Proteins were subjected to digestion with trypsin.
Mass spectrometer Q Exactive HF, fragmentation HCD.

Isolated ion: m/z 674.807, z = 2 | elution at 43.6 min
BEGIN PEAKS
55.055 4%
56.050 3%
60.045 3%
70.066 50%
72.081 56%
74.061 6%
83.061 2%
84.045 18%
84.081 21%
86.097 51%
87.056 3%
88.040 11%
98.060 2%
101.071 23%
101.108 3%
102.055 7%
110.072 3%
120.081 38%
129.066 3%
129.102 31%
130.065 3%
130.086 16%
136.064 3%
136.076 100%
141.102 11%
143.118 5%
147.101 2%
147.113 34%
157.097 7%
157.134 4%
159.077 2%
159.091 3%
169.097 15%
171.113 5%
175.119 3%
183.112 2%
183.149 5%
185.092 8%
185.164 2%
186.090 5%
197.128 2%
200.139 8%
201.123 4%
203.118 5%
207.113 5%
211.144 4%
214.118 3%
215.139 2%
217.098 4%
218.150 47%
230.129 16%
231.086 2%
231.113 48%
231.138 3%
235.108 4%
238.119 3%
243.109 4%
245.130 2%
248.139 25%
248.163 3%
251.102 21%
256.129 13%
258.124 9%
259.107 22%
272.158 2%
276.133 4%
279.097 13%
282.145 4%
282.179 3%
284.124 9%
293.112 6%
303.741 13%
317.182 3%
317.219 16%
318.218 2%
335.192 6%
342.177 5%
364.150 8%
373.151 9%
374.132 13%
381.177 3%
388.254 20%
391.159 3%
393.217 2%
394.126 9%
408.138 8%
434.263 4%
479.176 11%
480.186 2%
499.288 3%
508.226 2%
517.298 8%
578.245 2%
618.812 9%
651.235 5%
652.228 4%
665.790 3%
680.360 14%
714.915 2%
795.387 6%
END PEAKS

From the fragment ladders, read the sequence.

A precursor at m/z 674.807 with charge 2+ means a neutral mass of 1347.599 Da.

From the C-terminus, the y series, with water plus one proton (19.018) as its origin:
y1 147.113: +128.095 = K
y2 218.150: +71.037 = A
y3 317.219: +99.069 = V
y4 388.254: +71.035 = A
y5 517.298: +129.044 = E
y6 680.360: +163.062 = Y
y7 795.387: +115.027 = D
Intact peptide (MH+) less the final y ion: 553.22 = a stretch that the mass alone does not identify

b series from the N-terminal end, starting value H+ (1.007):
b2 276.133: +275.126 = possibly F + Q, or K + M(+15.99) (order not shown)
b3 391.159: +115.026 = D

Given the precursor mass, the b ion at 391.159 and the y ion at 795.387 break bonds that are 163.07 apart: Y

Reading, N- to C-terminus: (275.126 Da)DYDYEAVAK (unresolved stretches are given as masses).

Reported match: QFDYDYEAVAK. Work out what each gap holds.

275.126 Da is QF, whose residues add up to 275.127.
Peptide mass: 1347.598 Da (calculated).

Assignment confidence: near certain, 99%
Fragment assignments: 136.076 imm(Y), 72.081 imm(V), 218.150 y2, 120.081 imm(F), 147.113 y1, 129.102 y1-H2O, 248.139 a2, 101.071 a1, 259.107 b2-NH3, 251.102 internal DY-CO, 84.081 imm(K-NH3), 388.254 y4, 84.045 imm(E-H2O), 130.086 y1-NH3, 317.219 y3, 680.360 y6, 374.132 b3-NH3, 279.097 internal DY, 479.176 internal DYEA, 88.040 imm(D), 258.124 b2-H2O, 394.126 internal DYD, 373.151 b3-H2O, 517.298 y5, 364.150 internal YEA, 408.138 internal DYE, 200.139 y2-H2O, 102.055 imm(E), 293.112 internal YE, 795.387 y7, 171.113 internal AV, 143.118 internal AV-CO, 651.235 b5-H2O, 652.228 b5-NH3, 201.123 y2-NH3, 276.133 b2, 499.288 y5-H2O, 101.108 imm(K), 391.159 b3